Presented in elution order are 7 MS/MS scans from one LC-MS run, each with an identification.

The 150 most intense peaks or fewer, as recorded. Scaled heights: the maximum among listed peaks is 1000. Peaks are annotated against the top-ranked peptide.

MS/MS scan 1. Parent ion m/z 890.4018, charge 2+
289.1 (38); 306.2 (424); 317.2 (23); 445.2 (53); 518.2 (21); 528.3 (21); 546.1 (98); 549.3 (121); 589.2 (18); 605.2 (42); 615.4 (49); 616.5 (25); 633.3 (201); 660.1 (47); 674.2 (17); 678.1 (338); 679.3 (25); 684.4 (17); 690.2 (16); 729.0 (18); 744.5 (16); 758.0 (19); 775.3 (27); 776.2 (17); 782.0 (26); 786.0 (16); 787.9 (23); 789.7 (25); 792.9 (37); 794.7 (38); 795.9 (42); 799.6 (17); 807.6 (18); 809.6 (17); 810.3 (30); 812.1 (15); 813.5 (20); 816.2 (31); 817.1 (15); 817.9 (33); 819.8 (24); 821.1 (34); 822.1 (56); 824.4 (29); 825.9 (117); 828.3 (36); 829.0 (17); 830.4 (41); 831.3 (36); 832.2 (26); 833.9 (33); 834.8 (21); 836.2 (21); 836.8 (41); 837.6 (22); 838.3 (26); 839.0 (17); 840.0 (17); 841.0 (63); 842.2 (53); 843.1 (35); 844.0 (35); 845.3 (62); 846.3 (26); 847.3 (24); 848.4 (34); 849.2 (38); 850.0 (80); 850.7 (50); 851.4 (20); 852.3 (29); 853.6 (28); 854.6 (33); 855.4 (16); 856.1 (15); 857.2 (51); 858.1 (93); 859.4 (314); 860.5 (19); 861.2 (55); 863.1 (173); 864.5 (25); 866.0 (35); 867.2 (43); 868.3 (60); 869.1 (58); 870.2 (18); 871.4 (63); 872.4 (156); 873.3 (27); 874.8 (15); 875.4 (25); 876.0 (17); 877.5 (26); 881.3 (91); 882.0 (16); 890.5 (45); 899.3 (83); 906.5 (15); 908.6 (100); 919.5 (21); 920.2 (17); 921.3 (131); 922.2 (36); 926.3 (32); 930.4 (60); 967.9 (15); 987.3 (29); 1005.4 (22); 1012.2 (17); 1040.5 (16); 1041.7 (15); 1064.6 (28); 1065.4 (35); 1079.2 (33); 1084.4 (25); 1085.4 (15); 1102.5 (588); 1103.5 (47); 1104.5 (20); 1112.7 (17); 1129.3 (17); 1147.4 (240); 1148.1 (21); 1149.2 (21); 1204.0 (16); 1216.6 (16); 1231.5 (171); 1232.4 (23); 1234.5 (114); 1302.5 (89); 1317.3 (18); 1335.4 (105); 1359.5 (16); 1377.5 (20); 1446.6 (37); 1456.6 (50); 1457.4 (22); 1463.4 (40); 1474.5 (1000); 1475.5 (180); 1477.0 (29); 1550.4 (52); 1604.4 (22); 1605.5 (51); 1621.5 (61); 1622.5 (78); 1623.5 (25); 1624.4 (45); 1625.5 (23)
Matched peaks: 306.2 = y2, 549.3 = y5, 678.1 = y6, 850.0 = y8, 921.3 = y9, 1147.4 = y11, 1234.5 = y12, 1335.4 = y13, 317.2 = b1, 445.2 = b2, 546.1 = b3, 633.3 = b4, 859.4 = b6, 930.4 = b7, 987.3 = b8, 1102.5 = b9, 1231.5 = b10, 1302.5 = b11, 1474.5 = b13, 1605.5 = b14, 775.3 = y7-H2O, 528.3 = b3-H2O, 615.4 = b4-H2O, 1084.4 = b9-H2O, 1456.6 = b13-H2O, 518.2 = a3, 605.2 = a4, 881.3 = parent-H2O++, 616.5 = b4-H2O M+1, 860.5 = b6 M+1, 922.2 = y9 M+1, 1103.5 = b9 M+1, 1232.4 = b10 M+1, 1475.5 = b13 M+1
Best hit: [+229.1629]-SQTSPEAGDEAGDMR
ID confidence: secure
Molecular formula: C67[13C]4H115N20[15N]O30S
Cleavages seen: 12 of 14
Neutral mass: 1778.789 Da

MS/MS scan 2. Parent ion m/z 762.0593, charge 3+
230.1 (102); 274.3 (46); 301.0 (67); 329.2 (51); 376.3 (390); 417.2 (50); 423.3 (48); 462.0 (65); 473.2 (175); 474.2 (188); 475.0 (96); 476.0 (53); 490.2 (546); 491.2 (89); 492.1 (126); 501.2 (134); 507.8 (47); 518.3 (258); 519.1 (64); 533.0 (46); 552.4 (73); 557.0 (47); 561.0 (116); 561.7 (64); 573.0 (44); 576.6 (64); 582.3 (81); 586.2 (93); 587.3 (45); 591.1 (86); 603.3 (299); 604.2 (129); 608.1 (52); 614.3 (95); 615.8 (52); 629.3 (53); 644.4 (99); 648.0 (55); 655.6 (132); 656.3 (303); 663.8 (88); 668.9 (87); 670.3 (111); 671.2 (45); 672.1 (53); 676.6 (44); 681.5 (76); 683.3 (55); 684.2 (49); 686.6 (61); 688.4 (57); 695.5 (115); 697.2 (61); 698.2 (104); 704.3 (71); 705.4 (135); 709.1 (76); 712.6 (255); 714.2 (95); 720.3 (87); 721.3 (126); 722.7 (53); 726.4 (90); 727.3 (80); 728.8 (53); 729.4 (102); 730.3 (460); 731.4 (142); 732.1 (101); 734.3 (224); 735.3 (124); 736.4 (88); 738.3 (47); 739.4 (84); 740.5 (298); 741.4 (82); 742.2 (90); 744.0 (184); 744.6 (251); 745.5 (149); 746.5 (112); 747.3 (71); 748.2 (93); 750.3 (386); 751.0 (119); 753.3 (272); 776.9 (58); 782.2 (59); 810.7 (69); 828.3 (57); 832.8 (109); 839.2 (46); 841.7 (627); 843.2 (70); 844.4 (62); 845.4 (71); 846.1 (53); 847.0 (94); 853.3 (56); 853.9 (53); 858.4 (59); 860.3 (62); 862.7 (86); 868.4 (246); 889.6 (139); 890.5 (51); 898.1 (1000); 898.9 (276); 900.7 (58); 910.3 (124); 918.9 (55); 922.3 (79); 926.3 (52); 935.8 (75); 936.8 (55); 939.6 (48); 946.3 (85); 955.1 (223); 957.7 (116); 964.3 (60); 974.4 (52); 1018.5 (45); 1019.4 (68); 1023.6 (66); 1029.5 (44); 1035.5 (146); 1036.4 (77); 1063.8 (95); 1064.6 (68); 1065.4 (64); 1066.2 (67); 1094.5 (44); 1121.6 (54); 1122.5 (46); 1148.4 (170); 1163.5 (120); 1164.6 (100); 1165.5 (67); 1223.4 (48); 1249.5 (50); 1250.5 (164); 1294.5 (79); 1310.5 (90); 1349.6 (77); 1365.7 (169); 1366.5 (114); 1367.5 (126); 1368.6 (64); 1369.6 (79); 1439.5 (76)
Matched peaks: 376.3 = y1, 490.2 = y2, 603.3 = y3, 845.4 = y5, 974.4 = y6, 1121.6 = y7, 739.4 = y10++, 922.3 = b6, 1035.5 = b7, 518.3 = b7++, 1163.5 = b8, 582.3 = b8++, 1310.5 = b9, 1439.5 = b10, 720.3 = b10++, 841.7 = b12++, 898.1 = b13++, 955.1 = b14++, 730.3 = y10-H2O++ or y10-NH3++, 491.2 = y2 M+1, 604.2 = y3 M+1, 1036.4 = b7 M+1, 1122.5 = y7 M+1, 1164.6 = b8 M+1
Best hit: [+229.1629]-TSENM[+15.9949]NLQFENQLNK[+229.1629]
ID confidence: secure
Molecular formula: C91[13C]8H160N24[15N]2O33S
Cleavages seen: 9 of 14
Neutral mass: 2283.156 Da

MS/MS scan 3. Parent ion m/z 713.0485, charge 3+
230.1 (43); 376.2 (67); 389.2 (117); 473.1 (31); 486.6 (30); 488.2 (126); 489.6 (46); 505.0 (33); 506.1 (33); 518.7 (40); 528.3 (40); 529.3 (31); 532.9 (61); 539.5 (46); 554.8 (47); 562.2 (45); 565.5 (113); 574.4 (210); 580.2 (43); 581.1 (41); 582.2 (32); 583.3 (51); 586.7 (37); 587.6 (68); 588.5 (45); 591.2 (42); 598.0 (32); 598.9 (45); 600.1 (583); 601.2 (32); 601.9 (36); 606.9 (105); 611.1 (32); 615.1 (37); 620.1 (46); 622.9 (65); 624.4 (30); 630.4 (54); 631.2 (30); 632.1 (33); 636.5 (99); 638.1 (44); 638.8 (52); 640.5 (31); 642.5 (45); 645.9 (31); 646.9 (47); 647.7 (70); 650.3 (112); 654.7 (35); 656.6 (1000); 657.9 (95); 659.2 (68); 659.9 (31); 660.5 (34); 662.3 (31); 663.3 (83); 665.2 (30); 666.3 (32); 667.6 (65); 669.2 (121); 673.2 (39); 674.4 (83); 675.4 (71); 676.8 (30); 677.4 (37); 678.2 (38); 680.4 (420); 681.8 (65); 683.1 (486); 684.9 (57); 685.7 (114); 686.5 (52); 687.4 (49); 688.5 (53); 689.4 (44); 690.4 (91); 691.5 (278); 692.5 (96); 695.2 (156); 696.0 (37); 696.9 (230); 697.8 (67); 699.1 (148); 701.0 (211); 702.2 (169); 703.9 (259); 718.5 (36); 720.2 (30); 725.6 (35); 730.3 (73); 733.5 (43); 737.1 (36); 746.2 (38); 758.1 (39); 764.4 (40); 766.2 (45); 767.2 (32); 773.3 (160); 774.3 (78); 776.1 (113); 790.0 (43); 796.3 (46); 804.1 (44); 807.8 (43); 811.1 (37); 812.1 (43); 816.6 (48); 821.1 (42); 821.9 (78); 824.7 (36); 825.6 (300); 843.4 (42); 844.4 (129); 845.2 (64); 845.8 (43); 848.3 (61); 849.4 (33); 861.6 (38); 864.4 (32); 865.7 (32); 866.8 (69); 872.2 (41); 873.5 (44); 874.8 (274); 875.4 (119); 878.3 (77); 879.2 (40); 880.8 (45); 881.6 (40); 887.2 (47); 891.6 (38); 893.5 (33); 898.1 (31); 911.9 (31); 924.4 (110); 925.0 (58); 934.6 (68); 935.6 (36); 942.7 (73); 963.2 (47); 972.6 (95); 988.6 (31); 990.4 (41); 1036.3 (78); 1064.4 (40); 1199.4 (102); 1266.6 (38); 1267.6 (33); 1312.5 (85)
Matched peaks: 389.2 = y3, 488.2 = y4, 773.3 = y7, 844.4 = y8, 972.6 = y9, 683.1 = b10++, 776.1 = b12++, 825.6 = b13++, 874.8 = b14++, 924.4 = b15++, 574.4 = b8-H2O++, 774.3 = y7 M+1, 845.2 = y8 M+1
Best hit: [+229.1629]-LYTLQDTTQAADVVVDR
ID confidence: probable
Molecular formula: C90[13C]4H154N23[15N]O32
Cleavages seen: 7 of 16
Neutral mass: 2136.124 Da

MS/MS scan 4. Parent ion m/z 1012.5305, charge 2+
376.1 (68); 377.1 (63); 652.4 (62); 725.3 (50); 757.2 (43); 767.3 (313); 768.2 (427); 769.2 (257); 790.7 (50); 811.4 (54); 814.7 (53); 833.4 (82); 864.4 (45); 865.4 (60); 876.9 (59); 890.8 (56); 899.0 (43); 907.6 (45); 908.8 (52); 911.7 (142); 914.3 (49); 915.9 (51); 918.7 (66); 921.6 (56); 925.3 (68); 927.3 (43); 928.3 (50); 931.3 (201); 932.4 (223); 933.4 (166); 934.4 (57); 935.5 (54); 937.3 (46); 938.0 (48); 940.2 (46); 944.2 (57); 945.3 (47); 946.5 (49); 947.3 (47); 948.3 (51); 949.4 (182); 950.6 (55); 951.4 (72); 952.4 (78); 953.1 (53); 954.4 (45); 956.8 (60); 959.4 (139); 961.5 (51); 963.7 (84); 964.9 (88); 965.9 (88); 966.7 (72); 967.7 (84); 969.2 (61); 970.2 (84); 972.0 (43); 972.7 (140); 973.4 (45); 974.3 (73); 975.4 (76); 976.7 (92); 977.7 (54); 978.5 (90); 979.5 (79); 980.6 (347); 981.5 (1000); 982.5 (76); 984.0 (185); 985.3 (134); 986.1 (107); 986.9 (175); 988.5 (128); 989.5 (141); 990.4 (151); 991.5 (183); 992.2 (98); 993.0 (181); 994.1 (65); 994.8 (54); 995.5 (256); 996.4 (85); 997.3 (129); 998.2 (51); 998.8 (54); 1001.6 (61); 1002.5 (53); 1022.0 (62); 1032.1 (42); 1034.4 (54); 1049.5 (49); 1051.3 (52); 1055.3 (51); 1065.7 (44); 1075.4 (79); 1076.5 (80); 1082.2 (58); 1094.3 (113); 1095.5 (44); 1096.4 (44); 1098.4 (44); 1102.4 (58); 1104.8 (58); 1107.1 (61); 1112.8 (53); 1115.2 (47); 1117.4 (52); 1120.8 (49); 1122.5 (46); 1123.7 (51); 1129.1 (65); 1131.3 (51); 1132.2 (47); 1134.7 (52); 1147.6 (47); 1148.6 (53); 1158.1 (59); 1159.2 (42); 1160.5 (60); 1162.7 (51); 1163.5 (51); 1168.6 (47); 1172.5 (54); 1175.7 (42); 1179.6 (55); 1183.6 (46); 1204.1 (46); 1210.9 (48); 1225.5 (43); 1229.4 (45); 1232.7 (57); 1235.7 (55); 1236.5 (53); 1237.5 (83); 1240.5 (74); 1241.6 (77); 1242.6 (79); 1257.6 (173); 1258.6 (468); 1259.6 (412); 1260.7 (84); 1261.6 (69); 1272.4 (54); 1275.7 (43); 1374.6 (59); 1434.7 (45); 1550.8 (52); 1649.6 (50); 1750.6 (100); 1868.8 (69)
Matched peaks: 376.1 = y1, 931.3 = y6, 1160.5 = y8, 1257.6 = y9, 652.4 = b3, 767.3 = b4, 864.4 = b5, 992.2 = b6, 975.4 = b6-NH3, 1075.4 = b7-H2O, 1076.5 = b7-NH3, 1172.5 = b8-H2O
Best hit: [+229.1629]-FFQDPQTPWANSK[+229.1629]
ID confidence: probable
Molecular formula: C89[13C]8H140N20[15N]2O25
Cleavages seen: 6 of 12
Neutral mass: 2023.046 Da

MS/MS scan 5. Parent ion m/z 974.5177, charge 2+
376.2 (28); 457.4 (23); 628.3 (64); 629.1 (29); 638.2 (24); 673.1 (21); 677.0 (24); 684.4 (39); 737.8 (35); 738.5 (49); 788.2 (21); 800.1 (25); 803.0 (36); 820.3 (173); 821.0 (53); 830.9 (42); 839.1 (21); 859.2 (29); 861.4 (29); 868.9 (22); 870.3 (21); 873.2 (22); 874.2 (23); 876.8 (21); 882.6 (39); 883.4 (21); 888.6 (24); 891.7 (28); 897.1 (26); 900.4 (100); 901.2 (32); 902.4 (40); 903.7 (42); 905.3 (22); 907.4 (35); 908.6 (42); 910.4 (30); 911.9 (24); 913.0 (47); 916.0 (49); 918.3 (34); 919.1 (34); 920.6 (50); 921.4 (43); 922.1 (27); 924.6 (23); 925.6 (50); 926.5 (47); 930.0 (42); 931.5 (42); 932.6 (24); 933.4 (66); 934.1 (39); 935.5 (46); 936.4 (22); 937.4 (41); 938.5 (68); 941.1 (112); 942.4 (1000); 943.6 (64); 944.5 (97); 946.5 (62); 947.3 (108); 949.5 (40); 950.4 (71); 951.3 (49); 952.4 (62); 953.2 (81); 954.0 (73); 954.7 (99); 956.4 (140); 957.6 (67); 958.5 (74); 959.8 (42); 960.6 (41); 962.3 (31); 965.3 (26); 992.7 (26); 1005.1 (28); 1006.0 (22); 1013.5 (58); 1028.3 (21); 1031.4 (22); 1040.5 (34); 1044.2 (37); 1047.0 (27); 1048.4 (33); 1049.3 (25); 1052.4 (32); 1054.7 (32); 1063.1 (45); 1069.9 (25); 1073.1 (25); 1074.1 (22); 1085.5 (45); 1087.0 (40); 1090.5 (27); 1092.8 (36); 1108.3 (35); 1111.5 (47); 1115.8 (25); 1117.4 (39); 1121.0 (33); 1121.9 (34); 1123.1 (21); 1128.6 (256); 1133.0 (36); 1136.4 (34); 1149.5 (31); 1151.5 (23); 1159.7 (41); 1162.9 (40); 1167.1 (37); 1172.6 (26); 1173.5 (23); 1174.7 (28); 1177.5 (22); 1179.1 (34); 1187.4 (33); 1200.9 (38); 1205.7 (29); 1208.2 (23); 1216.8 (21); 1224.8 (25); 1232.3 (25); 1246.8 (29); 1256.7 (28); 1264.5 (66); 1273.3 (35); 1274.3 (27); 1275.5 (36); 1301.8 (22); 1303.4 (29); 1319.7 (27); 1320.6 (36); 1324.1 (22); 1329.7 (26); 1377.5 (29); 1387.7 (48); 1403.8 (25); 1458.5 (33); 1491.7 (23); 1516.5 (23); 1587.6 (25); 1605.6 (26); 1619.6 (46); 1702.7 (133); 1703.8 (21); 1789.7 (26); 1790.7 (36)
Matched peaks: 673.1 = y6, 820.3 = y7, 1048.4 = y9, 1177.5 = y10, 1264.5 = y11, 1377.5 = y12, 1491.7 = y13, 1619.6 = y14, 684.4 = b4, 900.4 = b6, 1013.5 = b7, 1128.6 = b8, 1275.5 = b9, 1702.7 = b13, 1111.5 = b8-NH3, 901.2 = b6 M+1, 1049.3 = y9 M+1, 1703.8 = b13 M+1
Best hit: [+229.1629]-VQNLSELDFQLADAR
ID confidence: secure
Molecular formula: C82[13C]4H139N22[15N]O28
Cleavages seen: 10 of 14
Neutral mass: 1947.021 Da

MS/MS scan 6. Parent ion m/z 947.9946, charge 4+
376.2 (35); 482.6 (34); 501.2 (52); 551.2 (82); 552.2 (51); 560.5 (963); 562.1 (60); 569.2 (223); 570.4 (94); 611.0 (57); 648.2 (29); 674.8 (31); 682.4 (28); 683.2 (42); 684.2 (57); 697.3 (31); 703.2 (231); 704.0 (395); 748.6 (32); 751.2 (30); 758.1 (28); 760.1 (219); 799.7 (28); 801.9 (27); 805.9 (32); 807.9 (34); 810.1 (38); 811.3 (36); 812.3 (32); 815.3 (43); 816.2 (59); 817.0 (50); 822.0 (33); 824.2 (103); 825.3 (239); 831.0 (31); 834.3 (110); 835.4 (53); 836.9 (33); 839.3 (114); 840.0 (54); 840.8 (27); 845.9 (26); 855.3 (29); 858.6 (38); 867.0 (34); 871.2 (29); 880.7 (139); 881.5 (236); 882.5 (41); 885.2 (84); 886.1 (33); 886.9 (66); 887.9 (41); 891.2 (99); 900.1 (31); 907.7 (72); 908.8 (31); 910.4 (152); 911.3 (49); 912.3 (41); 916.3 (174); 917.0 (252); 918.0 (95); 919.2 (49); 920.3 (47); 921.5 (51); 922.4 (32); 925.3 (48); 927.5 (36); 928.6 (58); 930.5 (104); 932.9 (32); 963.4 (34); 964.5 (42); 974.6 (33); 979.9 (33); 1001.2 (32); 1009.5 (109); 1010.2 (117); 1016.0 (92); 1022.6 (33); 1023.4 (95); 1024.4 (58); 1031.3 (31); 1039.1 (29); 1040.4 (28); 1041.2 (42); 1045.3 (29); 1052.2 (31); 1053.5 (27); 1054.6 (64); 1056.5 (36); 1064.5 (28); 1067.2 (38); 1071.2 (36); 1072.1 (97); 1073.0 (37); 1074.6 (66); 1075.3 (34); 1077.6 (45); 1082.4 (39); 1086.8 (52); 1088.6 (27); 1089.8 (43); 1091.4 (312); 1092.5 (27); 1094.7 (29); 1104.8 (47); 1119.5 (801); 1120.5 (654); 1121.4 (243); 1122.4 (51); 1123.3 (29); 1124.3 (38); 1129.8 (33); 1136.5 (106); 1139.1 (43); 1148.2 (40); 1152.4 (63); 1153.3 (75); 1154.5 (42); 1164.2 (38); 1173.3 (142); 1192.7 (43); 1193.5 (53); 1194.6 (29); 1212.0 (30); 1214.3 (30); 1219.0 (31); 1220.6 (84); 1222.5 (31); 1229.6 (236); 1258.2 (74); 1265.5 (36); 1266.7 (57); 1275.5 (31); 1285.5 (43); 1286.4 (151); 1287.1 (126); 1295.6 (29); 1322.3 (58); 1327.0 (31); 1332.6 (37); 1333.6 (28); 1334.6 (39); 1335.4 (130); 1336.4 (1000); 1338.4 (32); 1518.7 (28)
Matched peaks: 569.2 = y5, 682.4 = y6, 925.3 = y8, 1022.6 = y9, 1119.5 = y10, 560.5 = y10++, 1275.5 = y12, 1332.6 = y13, 1136.5 = y21++, 501.2 = b3, 834.3 = b6, 963.4 = b7, 1220.6 = b9, 1334.6 = b10, 760.1 = b12++, 1009.5 = b17++, 1286.4 = b22++, 1335.4 = b23++, 551.2 = y5-H2O, 1091.4 = b8 or b18++, 570.4 = y5 M+1, 835.4 = b6 M+1, 1120.5 = y10 M+1, 1333.6 = y13 M+1
Best hit: [+229.1629]-ATVFSVEQENALELADAYYLGGVPPDQLPPSLR
ID confidence: secure
Molecular formula: C169[13C]4H267N40[15N]O54
Cleavages seen: 15 of 32
Neutral mass: 3787.949 Da

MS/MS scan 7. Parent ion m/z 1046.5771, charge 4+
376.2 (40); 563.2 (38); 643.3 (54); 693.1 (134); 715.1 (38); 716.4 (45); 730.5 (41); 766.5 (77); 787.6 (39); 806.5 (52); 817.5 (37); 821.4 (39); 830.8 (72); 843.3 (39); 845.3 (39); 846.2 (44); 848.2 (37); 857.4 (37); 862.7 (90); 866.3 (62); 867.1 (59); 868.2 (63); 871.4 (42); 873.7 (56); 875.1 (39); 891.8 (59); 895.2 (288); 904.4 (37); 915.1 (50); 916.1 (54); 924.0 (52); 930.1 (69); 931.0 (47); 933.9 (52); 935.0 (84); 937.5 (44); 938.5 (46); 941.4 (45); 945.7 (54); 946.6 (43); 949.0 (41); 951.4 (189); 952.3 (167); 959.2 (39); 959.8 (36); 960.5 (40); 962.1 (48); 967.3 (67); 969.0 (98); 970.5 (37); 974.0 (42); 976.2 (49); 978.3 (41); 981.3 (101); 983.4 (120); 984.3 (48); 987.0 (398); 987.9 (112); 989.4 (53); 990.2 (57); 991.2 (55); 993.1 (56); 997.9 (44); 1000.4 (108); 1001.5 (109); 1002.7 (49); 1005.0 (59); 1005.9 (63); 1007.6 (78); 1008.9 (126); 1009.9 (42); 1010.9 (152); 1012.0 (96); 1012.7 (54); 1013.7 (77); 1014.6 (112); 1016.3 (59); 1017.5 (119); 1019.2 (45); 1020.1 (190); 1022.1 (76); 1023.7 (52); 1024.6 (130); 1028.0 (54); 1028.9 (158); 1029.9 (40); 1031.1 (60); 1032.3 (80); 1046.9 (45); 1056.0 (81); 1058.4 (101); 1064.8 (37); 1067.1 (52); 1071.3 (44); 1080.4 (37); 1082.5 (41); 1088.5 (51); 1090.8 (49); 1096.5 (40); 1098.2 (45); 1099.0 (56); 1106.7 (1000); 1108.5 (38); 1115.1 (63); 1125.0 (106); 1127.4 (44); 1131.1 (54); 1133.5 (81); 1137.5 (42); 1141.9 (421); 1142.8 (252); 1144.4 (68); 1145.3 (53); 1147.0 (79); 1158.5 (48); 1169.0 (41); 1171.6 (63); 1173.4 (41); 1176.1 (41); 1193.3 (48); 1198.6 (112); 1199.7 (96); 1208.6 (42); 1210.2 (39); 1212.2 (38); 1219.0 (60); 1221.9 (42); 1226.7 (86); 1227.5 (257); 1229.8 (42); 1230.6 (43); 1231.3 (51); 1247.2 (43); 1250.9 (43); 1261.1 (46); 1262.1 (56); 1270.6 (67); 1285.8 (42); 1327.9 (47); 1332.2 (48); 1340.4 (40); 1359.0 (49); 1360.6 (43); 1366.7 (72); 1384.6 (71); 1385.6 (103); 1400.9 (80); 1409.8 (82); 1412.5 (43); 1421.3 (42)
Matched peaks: 376.2 = y1, 1000.4 = y6, 862.7 = y11++, 1141.9 = y16++, 1198.6 = y17++, 1226.7 = y18++, 1285.8 = b11, 895.2 = b16++, 951.4 = b17++, 987.0 = b18++, 1409.8 = b23++, 983.4 = y6-NH3, 984.3 = y6-NH3 M+1
Best hit: [+229.1629]-EADAVTLDAGLVFEAGLAPYNLK[+229.1629]PVVAEFYGQK[+229.1629]
ID confidence: probable
Molecular formula: C186[13C]12H307N40[15N]3O55
Cleavages seen: 9 of 32
Neutral mass: 4182.279 Da

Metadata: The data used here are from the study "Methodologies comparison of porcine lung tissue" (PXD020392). The sample material stems from Sus scrofa domesticus. The study compares lung proteomes of control pigs and pigs that breathed hydrogen sulfide, using this as a test case for MS2, SPS-MS3 and real-time-search MS3 acquisition of TMT-labelled peptides. All conditions are pooled in one TMT 11-plex, so each run holds a mix of control and H2S samples and differs only in acquisition method. Lung proteins extracted by boiling in SDS/NP-40 lysis buffer, BCA and in-gel quantitation, TMT 11-plex labelling, peptide fractionation, Orbitrap LC-MS with MS2, SPS-MS3 or RTS-MS3 acquisition. Enzymatic digestion was performed using trypsin. The measurements used Orbitrap Fusion Lumos as the mass spectrometer and CID for fragmentation. The fragment scans are low resolution (about ±0.5 m/z).